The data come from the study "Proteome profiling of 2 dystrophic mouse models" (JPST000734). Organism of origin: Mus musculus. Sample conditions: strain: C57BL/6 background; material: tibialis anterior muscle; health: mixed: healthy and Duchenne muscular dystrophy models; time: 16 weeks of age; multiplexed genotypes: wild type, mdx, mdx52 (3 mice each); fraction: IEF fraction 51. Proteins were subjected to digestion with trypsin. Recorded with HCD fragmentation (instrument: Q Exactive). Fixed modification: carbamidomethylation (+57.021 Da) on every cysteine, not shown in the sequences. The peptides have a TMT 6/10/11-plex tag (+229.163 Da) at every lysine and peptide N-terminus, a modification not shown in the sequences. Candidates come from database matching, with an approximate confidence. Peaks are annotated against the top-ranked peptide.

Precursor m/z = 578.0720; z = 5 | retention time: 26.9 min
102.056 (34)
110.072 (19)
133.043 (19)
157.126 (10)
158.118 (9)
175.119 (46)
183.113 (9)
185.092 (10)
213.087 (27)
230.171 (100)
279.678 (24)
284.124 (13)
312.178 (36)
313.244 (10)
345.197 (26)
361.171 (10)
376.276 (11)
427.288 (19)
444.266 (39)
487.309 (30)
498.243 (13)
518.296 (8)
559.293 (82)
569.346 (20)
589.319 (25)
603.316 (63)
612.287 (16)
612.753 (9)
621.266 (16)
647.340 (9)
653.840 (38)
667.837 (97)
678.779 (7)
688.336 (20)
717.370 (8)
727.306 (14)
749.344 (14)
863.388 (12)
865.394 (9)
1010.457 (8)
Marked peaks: 175.119 y1 +R, 312.178 y2 +H, 498.243 y4 +GE, 612.287 y5 +N, 749.344 y6 +H, 863.388 y7 +N, 1010.457 y8 +F, 621.266 y10^2 +AC, 678.779 y11^2 +D, 727.306 y12^2 +P, 345.197 b1 +D, 444.266 b2 +V, 559.293 b3 +D, 688.336 b4 +E, 603.316 b6^2 +CK, 667.837 b7^2 +E, 717.370 b8^2 +V, 612.753 y10-NH3^2, 185.092 int PD-CO, 213.087 int PD, 284.124 int PDA, 487.309 int KE, 518.296 int CK, 647.340 int ECK, 102.056 imm(E), 110.072 imm(H), 133.043 imm(C(cam)), 230.171 cleaved tag
Assignment: DVDECKEVPDACFNHNGEHR - confident, 99%
Mods: only the fixed ones
Molecular formula: C114[13C]8H186N34[15N]2O41S2
Calculated mass: 2885.3227 Da
Precursor mass error: +0.3 ppm
Intensity explained: 80%
Cleavages seen: 16 of 19
Protein match: Thrombospondin-1 (Thbs1, P35441)
Protein positions: 588-607
Measured neutral mass: 2885.324 Da